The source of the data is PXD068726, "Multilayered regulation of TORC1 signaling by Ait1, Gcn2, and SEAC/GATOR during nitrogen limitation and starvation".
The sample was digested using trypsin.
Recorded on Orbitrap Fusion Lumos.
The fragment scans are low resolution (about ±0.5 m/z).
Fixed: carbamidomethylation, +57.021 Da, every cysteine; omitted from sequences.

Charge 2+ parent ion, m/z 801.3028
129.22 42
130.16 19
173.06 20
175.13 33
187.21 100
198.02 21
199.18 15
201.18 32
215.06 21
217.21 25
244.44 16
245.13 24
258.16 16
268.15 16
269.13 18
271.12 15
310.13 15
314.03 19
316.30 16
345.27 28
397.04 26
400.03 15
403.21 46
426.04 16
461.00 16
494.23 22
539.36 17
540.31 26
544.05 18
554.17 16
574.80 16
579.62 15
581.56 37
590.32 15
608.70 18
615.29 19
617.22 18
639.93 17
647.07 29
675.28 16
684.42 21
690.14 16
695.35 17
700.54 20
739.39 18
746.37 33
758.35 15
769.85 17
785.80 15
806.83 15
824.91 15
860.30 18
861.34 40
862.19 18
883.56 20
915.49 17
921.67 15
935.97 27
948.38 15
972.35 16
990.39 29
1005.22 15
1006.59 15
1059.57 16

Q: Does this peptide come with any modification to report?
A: Yes - phosphorylation on S5.

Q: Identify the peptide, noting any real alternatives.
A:
  AEDES(ph)EDVEDVER [high]

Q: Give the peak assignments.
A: a2 = 173.06; y1 = 175.13; b2 = 201.18; y3 = 403.21; y6 = 746.37; y7 = 861.34; y7 13C = 862.19; y8 = 990.39

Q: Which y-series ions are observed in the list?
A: y1, y3, y6, y7 and y8.

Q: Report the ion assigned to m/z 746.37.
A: The signal at m/z 746.37 is annotated y6: the last 6 residues (VEDVER), charge 1+.